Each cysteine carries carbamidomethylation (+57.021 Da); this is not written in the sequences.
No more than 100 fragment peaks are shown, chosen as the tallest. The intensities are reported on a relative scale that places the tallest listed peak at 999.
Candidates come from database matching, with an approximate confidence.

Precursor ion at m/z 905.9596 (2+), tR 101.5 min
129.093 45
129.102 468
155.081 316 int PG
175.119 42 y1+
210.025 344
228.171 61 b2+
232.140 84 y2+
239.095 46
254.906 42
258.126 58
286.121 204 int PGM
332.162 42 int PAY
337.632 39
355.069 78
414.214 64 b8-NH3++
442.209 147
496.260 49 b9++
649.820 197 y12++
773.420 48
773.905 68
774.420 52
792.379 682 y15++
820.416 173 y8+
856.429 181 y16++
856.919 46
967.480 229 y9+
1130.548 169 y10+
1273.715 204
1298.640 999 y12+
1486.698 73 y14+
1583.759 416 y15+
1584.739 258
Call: VKPGMPAYFTTLSGEGR 99%
Formula: C81H127N21O24S
Calculated mass: 1809.9084 Da
Share of listed intensity explained: 67%
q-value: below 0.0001
Residues the ladder does not order: G4-M5, P6-A7, T10-E15

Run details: The biological material was derived from Pseudomonas aeruginosa PAO1. Conditions of this sample: strain: PAO1; material: cell lysate; medium: iron-starvation medium. Proteolysis: trypsin. Run on Q Exactive.